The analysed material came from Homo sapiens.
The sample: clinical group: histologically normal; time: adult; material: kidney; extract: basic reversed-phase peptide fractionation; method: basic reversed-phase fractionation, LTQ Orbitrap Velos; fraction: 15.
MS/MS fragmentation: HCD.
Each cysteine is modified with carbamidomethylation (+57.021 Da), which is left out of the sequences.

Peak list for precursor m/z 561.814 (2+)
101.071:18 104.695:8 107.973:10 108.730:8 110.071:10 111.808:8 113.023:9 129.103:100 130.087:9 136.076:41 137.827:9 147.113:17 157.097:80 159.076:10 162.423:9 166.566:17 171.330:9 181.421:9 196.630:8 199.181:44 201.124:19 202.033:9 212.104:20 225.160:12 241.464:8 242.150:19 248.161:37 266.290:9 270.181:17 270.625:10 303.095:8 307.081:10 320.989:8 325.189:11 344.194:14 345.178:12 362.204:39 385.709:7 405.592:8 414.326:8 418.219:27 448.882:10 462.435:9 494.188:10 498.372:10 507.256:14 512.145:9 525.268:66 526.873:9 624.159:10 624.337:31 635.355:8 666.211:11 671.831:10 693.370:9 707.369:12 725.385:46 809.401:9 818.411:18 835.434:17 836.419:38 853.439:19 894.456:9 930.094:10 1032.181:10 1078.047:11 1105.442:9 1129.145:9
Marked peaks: 147.113 = y1+, 248.161 = y2+, 362.204 = y3+, 525.268 = y4+, 624.337 = y5+, 725.385 = y6+, 853.439 = y7+, 157.097 = b1+, 270.181 = b2+, 130.087 = y1-NH3+, 344.194 = y3-H2O+, 345.178 = y3-NH3+, 507.256 = y4-H2O+, 707.369 = y6-H2O+, 835.434 = y7-H2O+, 836.419 = y7-NH3+, 418.219 = y7-H2O++, 129.103 = a1+, 201.124 = TV internal, 242.150 = IQ internal, 101.071 = Q immonium, 136.076 = Y immonium
Candidate sequences:
1. (carb)-LIQTVYNTK (prob. 0.99)
Molecular formula: C50H83N13O16; Cleavages seen: 8 of 8; Protein match: Basement membrane-specific heparan sulfate proteoglycan core protein (HSPG2, P98160); Residues: 693-701; Species: Homo sapiens; Residues whose order the peaks leave open: none